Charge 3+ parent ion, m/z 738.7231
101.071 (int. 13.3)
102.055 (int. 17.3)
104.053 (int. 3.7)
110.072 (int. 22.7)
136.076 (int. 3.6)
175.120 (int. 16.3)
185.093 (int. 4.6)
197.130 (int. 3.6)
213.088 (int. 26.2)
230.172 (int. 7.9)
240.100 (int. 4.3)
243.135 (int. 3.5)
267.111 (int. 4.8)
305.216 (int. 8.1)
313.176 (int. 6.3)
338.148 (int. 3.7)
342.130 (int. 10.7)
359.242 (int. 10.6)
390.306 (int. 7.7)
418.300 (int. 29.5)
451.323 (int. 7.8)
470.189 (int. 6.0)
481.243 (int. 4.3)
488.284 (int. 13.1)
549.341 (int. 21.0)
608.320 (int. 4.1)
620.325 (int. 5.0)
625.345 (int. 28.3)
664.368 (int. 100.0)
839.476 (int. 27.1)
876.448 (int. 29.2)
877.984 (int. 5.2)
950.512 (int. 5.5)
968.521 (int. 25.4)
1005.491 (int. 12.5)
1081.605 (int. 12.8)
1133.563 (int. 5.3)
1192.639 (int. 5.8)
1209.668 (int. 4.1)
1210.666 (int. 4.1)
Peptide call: [TMTpro]-IMDPDEQLETLHEALR (99%)
PTMs: a TMTpro tag on the N-terminus
Formula: C89[13C]7H157N23[15N]2O32S
Monoisotopic mass: 2213.1323 Da
Mass error: +6.9 ppm
From protein: N-chimaerin (Chn1, Q91V57)
Location: 369-384
Measured neutral mass: 2213.147 Da
Order not fixed by the main ion series: P4-D5, T10-L11, A14-L15
Explained peaks:
immonium Q 101.071
immonium E 102.055
immonium M 104.053
immonium H 110.072
y1 175.120
internal-DP-CO 185.093
internal-DP 213.088
internal-LE 243.135
internal-HE 267.111
whole tag 305.216
y5 2+ 313.176
internal-HEA 338.148
internal-PDE 342.130
y3 359.242
a1 390.306
b1 418.300
internal-PDEQ 470.189
internal-ETLH 481.243
y4 488.284
b2 549.341
y5-NH3 608.320
y5 625.345
b3 664.368
y7 839.476
b5 876.448
y8-H2O 950.512
y8 968.521
b6 1005.491
y9 1081.605
y10-NH3 1192.639
y10 1209.668
y10 iso1 1210.666

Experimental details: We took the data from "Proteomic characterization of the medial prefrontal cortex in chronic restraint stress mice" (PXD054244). Taxon: Mus musculus. Conditions of this sample: material: medial prefrontal cortex. Enzyme used for proteolysis: trypsin. Analysis was carried out on Orbitrap Fusion Lumos.